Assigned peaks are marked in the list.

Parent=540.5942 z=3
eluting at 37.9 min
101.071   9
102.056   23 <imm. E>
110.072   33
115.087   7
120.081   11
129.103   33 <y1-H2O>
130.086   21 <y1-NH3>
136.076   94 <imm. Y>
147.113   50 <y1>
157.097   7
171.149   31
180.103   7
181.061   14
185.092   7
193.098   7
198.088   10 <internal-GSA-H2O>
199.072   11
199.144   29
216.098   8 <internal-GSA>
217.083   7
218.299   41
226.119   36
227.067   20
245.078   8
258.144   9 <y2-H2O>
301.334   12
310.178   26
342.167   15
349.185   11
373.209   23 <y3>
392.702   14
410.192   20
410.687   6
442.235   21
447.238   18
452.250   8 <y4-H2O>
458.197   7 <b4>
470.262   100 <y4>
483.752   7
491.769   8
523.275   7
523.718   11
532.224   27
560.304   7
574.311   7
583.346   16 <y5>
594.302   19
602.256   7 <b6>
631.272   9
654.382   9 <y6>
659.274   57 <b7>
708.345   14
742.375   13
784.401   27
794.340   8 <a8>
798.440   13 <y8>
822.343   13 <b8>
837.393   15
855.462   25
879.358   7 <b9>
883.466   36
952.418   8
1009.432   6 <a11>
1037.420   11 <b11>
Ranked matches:
1. DRADGSGYGSALPPEK [confident, 99%]
Mods: none
Formula: C68H106N20O26
Monoisotopic mass: 1618.7587 Da
Error: +1.3 ppm
Explained intensity: 44%
Bonds covered: 10 of 15
Protein match: Afadin (Afdn, Q9QZQ1)
Residues: 368-383
Taxon: Mus musculus
Precursor neutral mass: 1618.761 Da
Order not shown by the fragments: D1-D4, G5-S6, P14-E15

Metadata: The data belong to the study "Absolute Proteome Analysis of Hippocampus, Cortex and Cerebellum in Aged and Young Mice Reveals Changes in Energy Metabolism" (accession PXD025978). Sample from Mus musculus. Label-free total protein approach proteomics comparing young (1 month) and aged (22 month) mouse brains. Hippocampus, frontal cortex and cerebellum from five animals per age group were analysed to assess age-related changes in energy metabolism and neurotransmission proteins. Conditions of this sample: strain: C57BL/10J; extract: SDS lysate, MED FASP LysC and trypsin digest. Digest: trypsin. Acquired on Q Exactive HF with HCD.